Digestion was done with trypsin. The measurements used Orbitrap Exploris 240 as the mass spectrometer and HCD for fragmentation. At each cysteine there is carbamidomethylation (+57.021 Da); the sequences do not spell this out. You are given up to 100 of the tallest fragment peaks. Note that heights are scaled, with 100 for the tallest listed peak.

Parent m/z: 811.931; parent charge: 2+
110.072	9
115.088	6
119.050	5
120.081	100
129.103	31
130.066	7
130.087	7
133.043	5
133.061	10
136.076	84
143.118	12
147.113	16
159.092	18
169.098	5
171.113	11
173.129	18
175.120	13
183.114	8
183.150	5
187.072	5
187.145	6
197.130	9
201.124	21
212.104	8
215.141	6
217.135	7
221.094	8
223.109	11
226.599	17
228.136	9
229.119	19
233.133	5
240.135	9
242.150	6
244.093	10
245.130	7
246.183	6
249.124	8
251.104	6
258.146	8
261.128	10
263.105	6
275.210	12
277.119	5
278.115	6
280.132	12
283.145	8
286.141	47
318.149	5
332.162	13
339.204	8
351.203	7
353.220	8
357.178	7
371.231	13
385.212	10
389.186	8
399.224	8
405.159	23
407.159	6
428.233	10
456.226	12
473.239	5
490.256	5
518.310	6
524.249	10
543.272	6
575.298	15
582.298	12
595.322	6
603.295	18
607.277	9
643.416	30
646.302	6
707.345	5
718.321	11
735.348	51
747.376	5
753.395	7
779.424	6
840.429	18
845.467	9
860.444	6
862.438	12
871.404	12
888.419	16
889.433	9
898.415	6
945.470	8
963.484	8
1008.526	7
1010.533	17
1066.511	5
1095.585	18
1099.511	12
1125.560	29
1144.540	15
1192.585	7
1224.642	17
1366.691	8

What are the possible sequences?
1) IN(+0.98)GLVDGISGTWYVK (98%)

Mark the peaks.
129.103	y1-H2O
130.087	y1-NH3
136.076	immonium Y
147.113	y1
159.092	immonium W
201.124	a2
229.119	b2
246.183	y2
258.146	a3
286.141	b3
371.231	a4
385.212	int N(+0.98)GLV
399.224	b4
595.322	y4
753.395	y6
840.429	y7
1010.533	y9
1125.560	y10

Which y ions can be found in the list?
y1, y2, y4, y6, y7, y9 and y10.

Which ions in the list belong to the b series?
b2, b3 and b4.

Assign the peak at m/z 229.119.
That peak, m/z 229.119, is b2: the first 2 residues (IN), charge 1+.

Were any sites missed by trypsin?
The peptide contains none.